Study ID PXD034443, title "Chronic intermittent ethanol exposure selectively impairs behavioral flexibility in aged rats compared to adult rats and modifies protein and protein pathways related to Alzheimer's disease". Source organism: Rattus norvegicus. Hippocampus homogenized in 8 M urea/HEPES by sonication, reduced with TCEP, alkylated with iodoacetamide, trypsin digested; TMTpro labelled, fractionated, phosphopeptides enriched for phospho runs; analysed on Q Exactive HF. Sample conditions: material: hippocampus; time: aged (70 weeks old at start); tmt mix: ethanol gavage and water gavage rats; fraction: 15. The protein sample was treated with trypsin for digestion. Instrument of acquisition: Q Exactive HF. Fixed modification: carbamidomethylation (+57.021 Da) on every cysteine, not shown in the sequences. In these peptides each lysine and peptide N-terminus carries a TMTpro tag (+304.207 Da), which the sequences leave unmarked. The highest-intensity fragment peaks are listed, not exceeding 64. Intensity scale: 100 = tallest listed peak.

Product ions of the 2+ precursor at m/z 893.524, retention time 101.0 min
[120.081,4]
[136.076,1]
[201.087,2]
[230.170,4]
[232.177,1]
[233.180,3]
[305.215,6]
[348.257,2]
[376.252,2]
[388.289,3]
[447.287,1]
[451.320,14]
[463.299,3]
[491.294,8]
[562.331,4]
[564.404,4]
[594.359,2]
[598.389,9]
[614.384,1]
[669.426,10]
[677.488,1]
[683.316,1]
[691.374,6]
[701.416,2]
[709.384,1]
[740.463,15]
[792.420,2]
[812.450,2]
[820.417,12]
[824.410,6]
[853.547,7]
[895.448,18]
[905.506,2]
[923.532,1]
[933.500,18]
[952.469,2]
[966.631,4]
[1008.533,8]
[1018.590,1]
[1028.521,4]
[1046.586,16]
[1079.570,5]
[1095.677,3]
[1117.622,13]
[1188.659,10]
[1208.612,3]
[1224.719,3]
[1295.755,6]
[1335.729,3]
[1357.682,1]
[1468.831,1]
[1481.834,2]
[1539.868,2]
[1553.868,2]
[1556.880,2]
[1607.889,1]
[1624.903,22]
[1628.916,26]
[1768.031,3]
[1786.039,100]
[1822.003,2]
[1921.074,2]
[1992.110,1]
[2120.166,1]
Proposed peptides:
1. WAEELIAAFK (0.99)
Modified residues: only the fixed ones
Theoretical neutral mass: 1785.0322 Da
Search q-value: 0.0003
Protein: Citramalyl-CoA lyase, mitochondrial (Clybl, Q5I0K3)
Protein positions: 291-300
Precursor neutral mass: 1785.033 Da
Order not fixed by the main ion series: none
Matched peaks:
1786.039 → precursor
933.500 → b5
1046.586 → b6
740.463 → y4
451.320 → y1
1117.622 → b7
820.417 → b4
669.426 → y3
1188.659 → b8
598.389 → y2
491.294 → b1
853.547 → y5
305.215 → whole tag
1295.755 → y9
691.374 → b3
120.081 → imm F
966.631 → y6
562.331 → b2
1224.719 → y8
1095.677 → y7
1335.729 → b9
463.299 → a1
905.506 → a5
792.420 → a4
1018.590 → a6